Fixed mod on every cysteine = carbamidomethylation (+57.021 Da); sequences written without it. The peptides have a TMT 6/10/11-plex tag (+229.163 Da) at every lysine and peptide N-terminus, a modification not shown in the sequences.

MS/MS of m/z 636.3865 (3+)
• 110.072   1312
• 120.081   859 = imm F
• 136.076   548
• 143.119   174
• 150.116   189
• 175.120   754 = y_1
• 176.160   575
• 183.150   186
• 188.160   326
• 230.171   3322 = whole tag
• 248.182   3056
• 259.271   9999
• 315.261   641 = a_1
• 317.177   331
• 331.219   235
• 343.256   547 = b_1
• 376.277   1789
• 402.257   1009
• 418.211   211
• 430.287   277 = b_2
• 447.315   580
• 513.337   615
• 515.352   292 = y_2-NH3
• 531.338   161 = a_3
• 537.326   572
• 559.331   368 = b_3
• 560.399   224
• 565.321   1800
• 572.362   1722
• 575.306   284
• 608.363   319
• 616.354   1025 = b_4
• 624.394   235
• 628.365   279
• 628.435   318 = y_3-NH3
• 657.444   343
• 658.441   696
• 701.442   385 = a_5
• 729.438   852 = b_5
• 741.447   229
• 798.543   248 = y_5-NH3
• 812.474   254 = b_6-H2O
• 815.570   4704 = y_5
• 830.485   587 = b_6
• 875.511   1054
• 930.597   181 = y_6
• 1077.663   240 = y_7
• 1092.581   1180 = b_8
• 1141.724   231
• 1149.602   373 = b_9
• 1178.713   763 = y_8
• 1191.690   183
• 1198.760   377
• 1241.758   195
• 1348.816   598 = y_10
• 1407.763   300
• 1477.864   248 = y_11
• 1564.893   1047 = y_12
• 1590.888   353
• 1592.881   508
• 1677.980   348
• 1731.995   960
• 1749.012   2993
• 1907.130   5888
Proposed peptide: LSEGITFN(deam)GLLKR (confidence 99%)
PTMs: deamidation on N8
Precursor error: +4.4 ppm
Explained intensity: 33%
From protein: Surfactin synthase subunit 3 (srfAC, Q08787)
Precursor neutral mass: 1906.138 Da
Residues whose order the peaks leave open: L10-K12

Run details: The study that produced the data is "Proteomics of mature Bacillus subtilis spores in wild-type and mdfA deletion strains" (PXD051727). Sample species: Bacillus subtilis PY79. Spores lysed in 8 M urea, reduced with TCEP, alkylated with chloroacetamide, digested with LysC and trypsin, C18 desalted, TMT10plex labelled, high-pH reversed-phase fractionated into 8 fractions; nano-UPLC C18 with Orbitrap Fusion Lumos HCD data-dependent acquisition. Experimental condition: strain: PY79; material: mature spores; extract: high pH reversed-phase peptide fraction; fraction: 7. Digestion was done with trypsin.